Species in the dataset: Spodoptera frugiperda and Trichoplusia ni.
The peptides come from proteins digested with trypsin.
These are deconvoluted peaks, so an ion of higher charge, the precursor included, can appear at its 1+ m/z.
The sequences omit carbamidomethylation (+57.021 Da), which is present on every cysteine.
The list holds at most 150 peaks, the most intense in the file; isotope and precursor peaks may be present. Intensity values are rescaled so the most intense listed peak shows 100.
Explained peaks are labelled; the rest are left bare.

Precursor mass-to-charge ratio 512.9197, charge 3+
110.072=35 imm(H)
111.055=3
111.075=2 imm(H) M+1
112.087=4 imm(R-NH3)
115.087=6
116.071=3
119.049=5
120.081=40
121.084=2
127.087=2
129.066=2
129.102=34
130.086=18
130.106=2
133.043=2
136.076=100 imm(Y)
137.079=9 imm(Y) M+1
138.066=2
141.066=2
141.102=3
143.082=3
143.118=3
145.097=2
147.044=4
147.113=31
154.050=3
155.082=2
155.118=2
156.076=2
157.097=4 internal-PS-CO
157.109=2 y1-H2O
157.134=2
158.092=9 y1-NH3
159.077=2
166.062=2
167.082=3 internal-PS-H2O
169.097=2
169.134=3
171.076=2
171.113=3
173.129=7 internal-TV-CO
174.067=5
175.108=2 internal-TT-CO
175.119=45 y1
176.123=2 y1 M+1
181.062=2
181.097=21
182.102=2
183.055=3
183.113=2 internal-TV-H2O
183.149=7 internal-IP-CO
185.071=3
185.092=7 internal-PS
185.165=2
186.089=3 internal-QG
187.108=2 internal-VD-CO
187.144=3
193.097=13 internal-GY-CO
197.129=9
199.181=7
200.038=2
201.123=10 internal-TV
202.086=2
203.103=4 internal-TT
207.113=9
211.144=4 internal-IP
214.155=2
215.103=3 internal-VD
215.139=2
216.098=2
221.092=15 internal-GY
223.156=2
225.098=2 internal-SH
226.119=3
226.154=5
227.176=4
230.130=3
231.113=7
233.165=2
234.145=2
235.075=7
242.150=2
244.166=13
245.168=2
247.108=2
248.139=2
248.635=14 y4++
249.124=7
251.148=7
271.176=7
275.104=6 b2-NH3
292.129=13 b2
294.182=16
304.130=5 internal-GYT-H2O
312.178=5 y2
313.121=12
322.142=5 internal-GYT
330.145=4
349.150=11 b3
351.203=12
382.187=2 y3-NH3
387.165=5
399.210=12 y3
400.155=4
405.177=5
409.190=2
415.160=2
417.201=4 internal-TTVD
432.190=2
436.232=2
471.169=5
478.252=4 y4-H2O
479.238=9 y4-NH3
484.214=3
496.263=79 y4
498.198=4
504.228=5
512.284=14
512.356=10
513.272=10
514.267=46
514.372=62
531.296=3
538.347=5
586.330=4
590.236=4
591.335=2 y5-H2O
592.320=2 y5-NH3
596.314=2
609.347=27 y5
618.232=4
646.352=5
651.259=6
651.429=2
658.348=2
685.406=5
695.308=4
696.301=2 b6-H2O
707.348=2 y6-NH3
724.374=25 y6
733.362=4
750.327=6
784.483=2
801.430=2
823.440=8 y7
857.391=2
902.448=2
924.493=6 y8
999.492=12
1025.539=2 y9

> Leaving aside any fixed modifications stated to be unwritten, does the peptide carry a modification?
No, nothing to report.

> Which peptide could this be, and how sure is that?
YQGYTTVDIPSHR
Est. probability: 0.99

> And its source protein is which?
Probable Ufm1-specific protease 2 (SFRICE_002349, A0A2H1X1V6, Spodoptera frugiperda), residues 692 to 704 (shared; other genes: 1).

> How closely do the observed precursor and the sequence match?
Taking 512.9196 as the calculated m/z, the error equals +0.3 ppm.

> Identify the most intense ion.
m/z 136.076, ion imm(Y), the immonium ion of tyrosine.